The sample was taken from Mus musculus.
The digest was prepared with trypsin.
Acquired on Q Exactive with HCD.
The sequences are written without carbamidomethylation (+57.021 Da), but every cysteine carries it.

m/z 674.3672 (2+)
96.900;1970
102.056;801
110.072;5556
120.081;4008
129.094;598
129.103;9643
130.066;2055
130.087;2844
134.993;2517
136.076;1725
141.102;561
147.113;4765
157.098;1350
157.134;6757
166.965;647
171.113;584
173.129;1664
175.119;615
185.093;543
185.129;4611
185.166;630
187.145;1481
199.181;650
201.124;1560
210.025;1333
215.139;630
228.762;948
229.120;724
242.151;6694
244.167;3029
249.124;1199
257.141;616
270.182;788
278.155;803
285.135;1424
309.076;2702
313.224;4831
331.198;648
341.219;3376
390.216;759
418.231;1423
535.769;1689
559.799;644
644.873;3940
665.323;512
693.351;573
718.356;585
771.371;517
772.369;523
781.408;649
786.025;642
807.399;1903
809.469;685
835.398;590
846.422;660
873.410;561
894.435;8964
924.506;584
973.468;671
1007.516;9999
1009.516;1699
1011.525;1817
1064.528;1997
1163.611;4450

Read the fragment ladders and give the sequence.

Precursor neutral mass is 1346.720 Da (m/z 674.3672, charge state 2+).

y ions: C-terminus first, starting mass water plus a proton (19.018):
y1 147.113: +128.095 = K
y2 244.167: +97.054 = P
y3 331.198: +87.031 = S
y4 418.231: +87.033 = S
y ion 807.399: +389.168 = residues not identified by this step
y ion 894.435: +87.036 = S
y ion 1007.516: +113.081 = L/I
y ion 1163.611: +156.095 = a gap that could be R, or G + V
From the end of the y ladder to the whole peptide (MH+): 184.12 = a gap that could be A + L/I

b series from the N-terminal end, starting value H+ (1.007):
b2 185.129: +184.122 = a gap that could be A + L/I
b3 242.151: +57.022 = G
b4 341.219: +99.068 = V

These steps get as far as [184.122 Da]GVLS[389.168 Da]SSPK, leaving the gaps open. Mass does not tell L from I, so L stands for either.

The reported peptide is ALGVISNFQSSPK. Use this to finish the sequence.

The gap of 184.122 is AL, calculated 184.121.
The gap of 389.168 is NFQ, calculated 389.170.
Its calculated mass is 1346.719 Da, and the precursor gives 1346.720.

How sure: secure
Labelled peaks: [(120.081, "Imm-F"), (129.103, "y1-H2O"), (130.087, "y1-NH3"), (147.113, "y1"), (157.098, "GV internal"), (157.134, "a2"), (171.113, "LG internal"), (173.129, "IS-CO internal"), (185.093, "SP internal"), (185.129, "b2"), (201.124, "IS internal"), (242.151, "b3"), (244.167, "y2"), (270.182, "LGV internal"), (313.224, "a4"), (331.198, "y3"), (341.219, "b4"), (418.231, "y4"), (807.399, "y7"), (894.435, "y8"), (1007.516, "y9"), (1163.611, "y11")]